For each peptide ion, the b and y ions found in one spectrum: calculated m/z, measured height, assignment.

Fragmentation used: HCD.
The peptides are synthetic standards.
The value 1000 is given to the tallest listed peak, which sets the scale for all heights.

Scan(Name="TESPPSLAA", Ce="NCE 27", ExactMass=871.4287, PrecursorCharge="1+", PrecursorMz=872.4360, mz_array=[231.098,318.130,415.182,458.261,512.235,555.314,599.267,642.346,712.351,783.388], intensity_array=[8,14,23,50,16,1000,32,202,243,166], annotation=["b2","b3","b4","y5","b5","y6","b6","y7","b7","b8"])

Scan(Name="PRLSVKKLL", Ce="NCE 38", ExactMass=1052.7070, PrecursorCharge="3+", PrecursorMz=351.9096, mz_array=[127.584,132.102,184.126,227.642,245.186,254.161,341.224,367.245,373.281,405.271,454.277,461.813,501.376,553.346,681.441,809.536], intensity_array=[29,264,41,60,54,1000,7,128,142,37,623,42,75,185,419,37], annotation=["b2++","y1","b3++","b4++","y2","b2","b6++","b3","y3","b7++","b4","b8++","y4","b5","b6","b7"])

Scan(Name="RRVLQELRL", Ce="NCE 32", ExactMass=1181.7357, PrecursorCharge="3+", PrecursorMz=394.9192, mz_array=[132.102,157.108,206.643,263.185,288.203,313.210,327.214,391.735,401.287,448.277,513.825,525.362,530.330,653.421,658.388,771.472,782.463,870.541,895.547], intensity_array=[104,194,38,45,468,142,182,1000,493,218,38,119,485,17,397,93,35,51,22], annotation=["y1","b2++","b3++","b4++","y2","b2","b5++","b6++","y3","b7++","y8++","b4","y4","b5","y5","y6","b6","y7","b7"])

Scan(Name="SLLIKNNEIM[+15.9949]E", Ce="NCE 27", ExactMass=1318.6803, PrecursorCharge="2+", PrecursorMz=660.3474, mz_array=[148.060,201.123,295.096,314.207,408.180,427.292,456.761,503.747,513.303,537.222,555.386,560.289,586.821,616.831,651.265,669.429,765.308,783.472,893.403,912.515,1006.487,1025.599,1119.571,1172.634], intensity_array=[68,520,1000,471,125,96,96,7,42,9,14,77,37,2,8,33,25,37,295,250,245,235,163,18], annotation=["y1","b2","y2","b3","y3","b4","b8++","y8++","b9++","y4","b5","y9++","b10++","y10++","y5","b6","y6","b7","y7","b8","y8","b9","y9","b10"])

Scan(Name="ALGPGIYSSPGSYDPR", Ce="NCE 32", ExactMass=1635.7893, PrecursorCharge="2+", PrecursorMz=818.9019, mz_array=[175.119,185.128,242.150,272.172,339.203,387.199,396.224,439.704,509.308,550.262,637.294,672.372,694.315,698.331,726.841,759.404,783.383,791.368,846.436,878.400,965.432,1128.496,1241.580,1298.601,1365.632,1395.654,1452.675], intensity_array=[45,16,13,1000,9,3,37,2,32,4,4,10,10,19,14,4,1,120,4,65,139,209,18,23,3,11,14], annotation=["y1","b2","b3","y2","b4","y3","b5","y8++","b6","y4","y5","b7","y6","y13++","y14++","b8","y15++","y7","b9","y8","y9","y10","y11","y12","b14","y13","y14"])

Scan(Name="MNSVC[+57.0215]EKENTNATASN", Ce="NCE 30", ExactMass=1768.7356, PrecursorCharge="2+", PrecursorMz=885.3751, mz_array=[133.061,220.093,246.091,291.130,333.123,392.178,432.191,577.258,654.271,689.790,849.359,978.402,1049.486,1092.445,1178.528,1193.493,1338.559,1378.573,1479.620], intensity_array=[621,1000,718,296,524,166,90,66,146,144,86,130,88,122,69,138,183,102,82], annotation=["y1","y2","b2","y3","b3","y4","b4","y6","b11++","b12++","b7","b8","y10","b9","y11","b10","y12","b12","b13"])

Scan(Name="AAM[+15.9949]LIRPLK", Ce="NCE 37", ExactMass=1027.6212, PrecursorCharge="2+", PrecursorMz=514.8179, mz_array=[143.081,147.113,260.197,290.117,336.697,357.250,370.263,403.201,443.781,479.299,513.351,626.435,672.386,739.519,882.523,886.554], intensity_array=[303,220,42,348,43,203,62,55,226,143,343,731,92,1000,28,173], annotation=["b2","y1","y2","b3","b6++","y3","y6++","b4","y7++","y8++","y4","y5","b6","y6","b8","y7"])

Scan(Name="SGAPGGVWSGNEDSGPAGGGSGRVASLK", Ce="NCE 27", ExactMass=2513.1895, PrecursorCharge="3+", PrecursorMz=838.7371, mz_array=[145.061,147.113,216.098,370.172,427.194,494.780,526.262,578.825,607.336,650.852,708.365,712.341,772.887,858.419,901.935,994.975,999.438,1044.509,1073.020,1101.530,1150.057,1300.697], intensity_array=[115,67,85,47,44,41,228,113,81,186,84,81,52,360,504,1000,55,138,173,179,225,55], annotation=["b2","y1","b3","b5","b6","y11++","b7","y13++","y14++","y15++","y16++","b8","y17++","y19++","y20++","y21++","b23++","y22++","y23++","y24++","y25++","y15"])

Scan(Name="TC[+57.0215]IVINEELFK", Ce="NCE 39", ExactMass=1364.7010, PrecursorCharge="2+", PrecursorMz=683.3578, mz_array=[147.113,262.086,294.181,375.170,407.265,536.308,665.350,701.365,779.393,892.477,959.450,991.546,1104.630], intensity_array=[852,1000,322,220,191,141,89,66,204,148,109,190,97], annotation=["y1","b2","y2","b3","y3","y4","y5","b6","y6","y7","b8","y8","y9"])

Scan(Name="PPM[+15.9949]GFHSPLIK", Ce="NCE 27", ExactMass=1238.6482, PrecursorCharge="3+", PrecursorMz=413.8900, mz_array=[147.113,187.144,195.113,235.670,260.197,279.186,342.148,342.152,347.716,373.281,385.668,399.170,434.195,449.761,470.334,490.737,523.279,546.238,547.279,557.366,571.805,683.297,694.425,770.329,898.515,980.466,1045.550], intensity_array=[479,42,18,101,189,63,511,511,90,59,424,34,143,38,490,729,101,137,102,312,1000,72,47,79,52,37,10], annotation=["y1","y3++","b2","y4++","y2","y5++","b3","b6++","y6++","y3","b7++","b4","b8++","y8++","y4","b9++","y9++","b5","b10++","y5","y10++","b6","y6","b7","y8","b9","y9"])

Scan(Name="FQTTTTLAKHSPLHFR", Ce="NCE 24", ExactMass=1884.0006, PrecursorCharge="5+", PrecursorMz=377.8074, mz_array=[175.119,230.127,276.134,298.496,322.187,335.195,341.195,364.874,377.182,378.711,402.568,436.251,447.241,459.246,469.933,478.230,511.288,546.807,572.330,603.349,653.873,669.383,756.415,893.474], intensity_array=[50,202,776,213,349,363,41,505,219,422,1000,926,707,569,195,48,235,704,150,345,112,642,308,150], annotation=["y1","y3++","b2","y7+++","y2","y5++","y8+++","y9+++","b3","y6++","y10+++","y11+++","y7++","y3","y12+++","b4","y8++","y9++","y4","y10++","y11++","y5","y6","y7"])